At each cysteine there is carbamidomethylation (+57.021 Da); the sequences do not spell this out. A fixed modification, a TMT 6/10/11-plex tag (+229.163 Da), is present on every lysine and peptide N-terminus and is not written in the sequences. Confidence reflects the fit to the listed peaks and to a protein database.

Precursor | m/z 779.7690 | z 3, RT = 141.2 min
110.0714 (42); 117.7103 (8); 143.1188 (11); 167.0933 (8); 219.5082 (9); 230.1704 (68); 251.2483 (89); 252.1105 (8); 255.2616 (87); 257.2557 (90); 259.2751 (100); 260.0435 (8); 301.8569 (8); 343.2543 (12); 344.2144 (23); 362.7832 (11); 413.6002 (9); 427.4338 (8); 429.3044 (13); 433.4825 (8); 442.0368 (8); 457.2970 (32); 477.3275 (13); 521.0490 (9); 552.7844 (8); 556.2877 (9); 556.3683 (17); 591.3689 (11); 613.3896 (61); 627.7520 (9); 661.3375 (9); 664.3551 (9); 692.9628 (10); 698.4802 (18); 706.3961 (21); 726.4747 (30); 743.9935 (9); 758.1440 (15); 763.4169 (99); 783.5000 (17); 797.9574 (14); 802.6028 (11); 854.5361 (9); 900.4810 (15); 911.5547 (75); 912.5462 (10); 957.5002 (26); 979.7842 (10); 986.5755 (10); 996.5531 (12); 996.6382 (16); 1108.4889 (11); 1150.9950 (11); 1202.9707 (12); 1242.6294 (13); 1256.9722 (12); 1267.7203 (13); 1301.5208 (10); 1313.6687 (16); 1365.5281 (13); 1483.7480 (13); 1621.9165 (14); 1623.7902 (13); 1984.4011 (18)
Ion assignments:
477.3275	y2 +TK
591.3689	y3 +N
706.3961	y4 +D
763.4169	y5 +G
900.4810	y6 +H
957.5002	y7 +G
1242.6294	y10 +DGL
1313.6687	y11 +A
344.2144	b1 +N
457.2970	b2 +I
556.3683	b3 +V
613.3896	b4 +G
726.4747	b5 +I
783.5000	b6 +G
854.5361	b7 +A
911.5547	b8 +G
1267.7203	b12
429.3044	a2
698.4802	a5
252.1105	internal-GHG
110.0714	imm(H)
230.1704	intact tag
Call: NIVGIGAGIADGLGHGDNTK
Certainty: confident
Elemental formula: C95[13C]8H171N27[15N]2O32
Theoretical neutral mass: 2336.2854 Da
Bond coverage: 17 of 19
Protein: Glycerol-3-phosphate dehydrogenase [NAD(+)] (MGAL_10B089656, A0A8B6H6J5)
Location: 206-225
Neutral mass: 2336.285 Da
Residues the ladder does not order: D11-G12, T19-K20

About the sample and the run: Species sampled: Mytilus galloprovincialis. Sample conditions: run type: fraction series; material: gills; mixed conditions: control, solvent control (acetone) and TDCPP 10 µg/L at 7 and 28 days; extract: high pH reversed-phase peptide fraction; fraction: fraction 5. The digesting enzyme was trypsin. Instrument = LTQ Orbitrap Elite.